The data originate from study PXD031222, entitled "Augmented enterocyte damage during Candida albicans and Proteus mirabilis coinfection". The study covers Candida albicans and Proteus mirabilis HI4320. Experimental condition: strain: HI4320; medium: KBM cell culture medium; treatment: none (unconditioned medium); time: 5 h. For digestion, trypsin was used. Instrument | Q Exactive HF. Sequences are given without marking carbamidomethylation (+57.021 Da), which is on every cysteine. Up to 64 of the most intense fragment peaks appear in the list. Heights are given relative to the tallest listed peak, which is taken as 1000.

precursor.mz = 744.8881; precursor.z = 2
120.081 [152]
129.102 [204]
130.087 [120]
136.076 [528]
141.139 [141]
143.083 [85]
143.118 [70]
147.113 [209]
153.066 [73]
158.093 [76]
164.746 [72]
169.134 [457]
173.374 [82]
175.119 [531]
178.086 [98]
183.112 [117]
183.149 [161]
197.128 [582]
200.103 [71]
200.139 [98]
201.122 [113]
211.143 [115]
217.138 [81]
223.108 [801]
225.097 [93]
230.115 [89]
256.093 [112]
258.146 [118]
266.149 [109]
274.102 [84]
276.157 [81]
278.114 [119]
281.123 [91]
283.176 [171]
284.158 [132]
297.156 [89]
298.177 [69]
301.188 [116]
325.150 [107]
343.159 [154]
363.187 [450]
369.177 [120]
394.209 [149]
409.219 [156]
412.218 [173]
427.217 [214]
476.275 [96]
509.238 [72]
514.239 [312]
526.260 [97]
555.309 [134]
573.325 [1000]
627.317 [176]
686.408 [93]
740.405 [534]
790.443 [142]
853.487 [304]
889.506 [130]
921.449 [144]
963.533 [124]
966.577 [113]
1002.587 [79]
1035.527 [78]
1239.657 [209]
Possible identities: {"[+26.0157]-IGSQNYNLPLSEK": 0.90}
Theoretical neutral mass: 1487.7620 Da
Matched intensity: 43%
Bonds covered: 10 of 12
Measured neutral mass: 1487.762 Da
Peak annotations:
120.081 [152] [n/a]
129.102 [204] [y1-H2O]
130.087 [120] [y1-NH3]
136.076 [528] [immonium Y]
141.139 [141] [n/a]
143.083 [85] [n/a]
143.118 [70] [n/a]
147.113 [209] [y1]
153.066 [73] [n/a]
158.093 [76] [n/a]
164.746 [72] [n/a]
169.134 [457] [a2]
173.374 [82] [n/a]
175.119 [531] [n/a]
178.086 [98] [n/a]
183.112 [117] [n/a]
183.149 [161] [n/a]
197.128 [582] [b2]
200.103 [71] [n/a]
200.139 [98] [n/a]
201.122 [113] [n/a]
211.143 [115] [n/a]
217.138 [81] [n/a]
223.108 [801] [n/a]
225.097 [93] [n/a]
230.115 [89] [n/a]
256.093 [112] [n/a]
258.146 [118] [y2-H2O]
266.149 [109] [b3-H2O]
274.102 [84] [n/a]
276.157 [81] [y2]
278.114 [119] [n/a]
281.123 [91] [n/a]
283.176 [171] [n/a]
284.158 [132] [b3]
297.156 [89] [n/a]
298.177 [69] [internal PLS]
301.188 [116] [n/a]
325.150 [107] [n/a]
343.159 [154] [n/a]
363.187 [450] [y3]
369.177 [120] [n/a]
394.209 [149] [b4-H2O]
409.219 [156] [n/a]
412.218 [173] [b4]
427.217 [214] [internal PLSE]
476.275 [96] [y4]
509.238 [72] [b5-NH3]
514.239 [312] [n/a]
526.260 [97] [b5]
555.309 [134] [y5-H2O]
573.325 [1000] [y5]
627.317 [176] [n/a]
686.408 [93] [y6]
740.405 [534] [n/a]
790.443 [142] [n/a]
853.487 [304] [n/a]
889.506 [130] [n/a]
921.449 [144] [n/a]
963.533 [124] [n/a]
966.577 [113] [n/a]
1002.587 [79] [n/a]
1035.527 [78] [n/a]
1239.657 [209] [n/a]